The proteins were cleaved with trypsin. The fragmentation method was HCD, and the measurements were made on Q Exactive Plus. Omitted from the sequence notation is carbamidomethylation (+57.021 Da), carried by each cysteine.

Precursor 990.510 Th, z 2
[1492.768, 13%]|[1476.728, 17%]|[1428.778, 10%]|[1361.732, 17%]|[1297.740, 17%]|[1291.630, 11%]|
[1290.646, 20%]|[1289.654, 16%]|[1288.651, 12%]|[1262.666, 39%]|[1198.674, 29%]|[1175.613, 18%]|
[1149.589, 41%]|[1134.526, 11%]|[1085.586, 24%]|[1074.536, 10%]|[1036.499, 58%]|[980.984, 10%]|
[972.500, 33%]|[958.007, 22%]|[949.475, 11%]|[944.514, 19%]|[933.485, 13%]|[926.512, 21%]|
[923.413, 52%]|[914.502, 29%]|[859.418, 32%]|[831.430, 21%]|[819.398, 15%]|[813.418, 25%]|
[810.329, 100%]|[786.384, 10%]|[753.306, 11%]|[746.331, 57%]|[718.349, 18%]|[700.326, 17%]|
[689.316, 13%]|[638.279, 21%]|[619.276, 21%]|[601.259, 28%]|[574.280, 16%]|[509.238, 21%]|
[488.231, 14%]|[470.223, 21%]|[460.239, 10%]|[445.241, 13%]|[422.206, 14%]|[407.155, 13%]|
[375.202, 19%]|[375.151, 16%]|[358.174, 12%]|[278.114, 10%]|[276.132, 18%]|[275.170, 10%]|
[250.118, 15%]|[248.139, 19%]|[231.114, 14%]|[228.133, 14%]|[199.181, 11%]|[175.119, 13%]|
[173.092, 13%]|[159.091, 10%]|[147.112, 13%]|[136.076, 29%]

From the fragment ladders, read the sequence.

The precursor, m/z 990.510 with charge state 2+, has neutral mass 1979.005 Da.

The y ladder begins at 19.018 (water plus a proton) and is read from the C-terminus:
y1 147.112: +128.094 = K
y2 275.170: +128.058 = Q
y3 422.206: +147.036 = M(+15.99)
y4 509.238: +87.032 = S
y5 638.279: +129.041 = E
y6 753.306: +115.027 = D
y7 810.329: +57.023 = G
y8 923.413: +113.084 = L/I
y9 1036.499: +113.086 = L/I
y10 1149.589: +113.090 = L/I
y11 1262.666: +113.077 = L/I
y12 1361.732: +99.066 = V
y13 1492.768: +131.036 = M
Last y ion to whole peptide (MH+): 487.24 = residues left unassigned

The b series is read from the N-terminus and starts from a proton (1.007):
b2 173.092: +172.085 = a gap that fits A + T (order open)
b4 375.151: +202.059 = a gap that fits A + M, or D + S (order open)
b5 488.231: +113.080 = L/I
b6 619.276: +131.045 = M
b7 718.349: +99.073 = V
b8 831.430: +113.081 = L/I
b9 944.514: +113.084 = L/I

Sequence with mass gaps: [172.085 Da][202.059 Da]LMVLLLLGDESM(ox)QK. Mass does not tell L from I, so L stands for either.

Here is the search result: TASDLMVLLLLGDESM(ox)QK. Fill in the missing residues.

TA accounts for the 172.085 gap (calc. 172.085).
SD accounts for the 202.059 gap (calc. 202.059).
Total: 1978.996 Da calculated, 1979.005 Da from the precursor.

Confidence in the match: secure
Assigned peaks:
| m/z | ion |
|---|---|
| 147.11 | y1 |
| 173.09 | b2 |
| 275.17 | y2 |
| 375.15 | b4 |
| 422.21 | y3 |
| 445.24 | y4-64 |
| 460.24 | a5 |
| 470.22 | b5-18 |
| 488.23 | b5 |
| 509.24 | y4 |
| 574.28 | y5-64 |
| 601.26 | b6-18 |
| 619.28 | b6 |
| 638.28 | y5 |
| 700.33 | b7-18 |
| 718.35 | b7 |
| 746.33 | y7-64 |
| 753.31 | y6 |
| 810.33 | y7 |
| 813.42 | b8-18 |
| 831.43 | b8 |
| 859.42 | y8-64 |
| 923.41 | y8 |
| 926.51 | b9-18 |
| 944.51 | b9 |
| 972.50 | y9-64 |
| 1036.50 | y9 |
| 1085.59 | y10-64 |
| 1149.59 | y10 |
| 1198.67 | y11-64 |
| 1262.67 | y11 |
| 1297.74 | y12-64 |
| 1361.73 | y12 |
| 1428.78 | y13-64 |
| 1492.77 | y13 |